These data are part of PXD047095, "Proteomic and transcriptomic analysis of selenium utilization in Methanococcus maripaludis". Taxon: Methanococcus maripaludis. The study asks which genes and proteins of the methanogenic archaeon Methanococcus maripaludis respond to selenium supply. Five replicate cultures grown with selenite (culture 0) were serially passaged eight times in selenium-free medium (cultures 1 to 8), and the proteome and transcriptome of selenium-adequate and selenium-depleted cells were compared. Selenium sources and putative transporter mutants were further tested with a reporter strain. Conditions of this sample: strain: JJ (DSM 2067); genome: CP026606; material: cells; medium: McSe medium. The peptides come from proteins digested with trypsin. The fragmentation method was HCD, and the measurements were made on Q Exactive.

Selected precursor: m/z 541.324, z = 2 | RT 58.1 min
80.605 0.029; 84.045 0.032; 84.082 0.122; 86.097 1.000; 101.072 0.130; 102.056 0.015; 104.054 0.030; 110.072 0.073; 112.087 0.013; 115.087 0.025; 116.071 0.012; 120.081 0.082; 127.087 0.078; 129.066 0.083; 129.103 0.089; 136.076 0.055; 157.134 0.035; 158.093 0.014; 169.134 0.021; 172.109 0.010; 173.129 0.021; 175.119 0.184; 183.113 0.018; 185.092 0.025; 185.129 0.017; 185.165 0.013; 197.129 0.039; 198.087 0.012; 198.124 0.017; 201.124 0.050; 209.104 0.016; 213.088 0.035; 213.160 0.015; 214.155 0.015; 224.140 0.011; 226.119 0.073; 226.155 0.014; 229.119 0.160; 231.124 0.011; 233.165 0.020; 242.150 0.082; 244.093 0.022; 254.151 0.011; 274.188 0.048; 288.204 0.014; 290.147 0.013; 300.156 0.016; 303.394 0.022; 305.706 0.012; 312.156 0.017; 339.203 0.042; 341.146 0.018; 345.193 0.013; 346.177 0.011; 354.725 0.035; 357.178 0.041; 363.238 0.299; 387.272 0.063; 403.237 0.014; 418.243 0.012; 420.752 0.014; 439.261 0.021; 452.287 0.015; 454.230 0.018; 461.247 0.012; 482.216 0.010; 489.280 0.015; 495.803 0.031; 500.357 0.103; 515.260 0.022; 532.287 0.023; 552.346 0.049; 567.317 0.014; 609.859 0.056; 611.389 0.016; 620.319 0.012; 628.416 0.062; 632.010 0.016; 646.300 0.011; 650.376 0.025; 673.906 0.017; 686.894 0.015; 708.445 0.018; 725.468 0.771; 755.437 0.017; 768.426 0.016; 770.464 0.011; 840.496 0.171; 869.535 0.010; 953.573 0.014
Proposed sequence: GAIDPQLIVR
Estimated probability: 0.99
Monoisotopic mass: 1080.6291 Da; Share of listed intensity explained: 74%; Bonds covered: 8 of 9; Protein match: Elongation factor 1-alpha (tuf, Q6LXI1); Residues: 32-41; Cleavage: one end was not made by the enzyme
Assigned peaks: 175.119 is y1, 274.188 is y2, 387.272 is y3, 500.357 is y4, 628.416 is y5, 725.468 is y6, 363.238 is y6++, 840.496 is y7, 420.752 is y7++, 953.573 is y8, 129.066 is b2, 242.150 is b3, 357.178 is b4, 454.230 is b5, 158.093 is y1-NH3, 611.389 is y5-NH3, 708.445 is y6-NH3, 354.725 is y6-NH3++, 224.140 is b3-H2O, 101.072 is a2, 214.155 is a3, 157.134 is AI-CO internal, 185.092 is DP-CO internal, 185.129 is AI internal, 185.165 is IV-CO internal, 198.124 is PQ-CO internal, 201.124 is ID-CO internal, 213.088 is DP internal, 213.160 is IV internal, 226.119 is PQ internal, 229.119 is ID internal, 300.156 is AID internal, 339.203 is PQL internal, 341.146 is DPQ internal, 452.287 is PQLI internal, 84.045 is immonium Q-NH3, 86.097 is immonium L/I, 112.087 is immonium R-NH3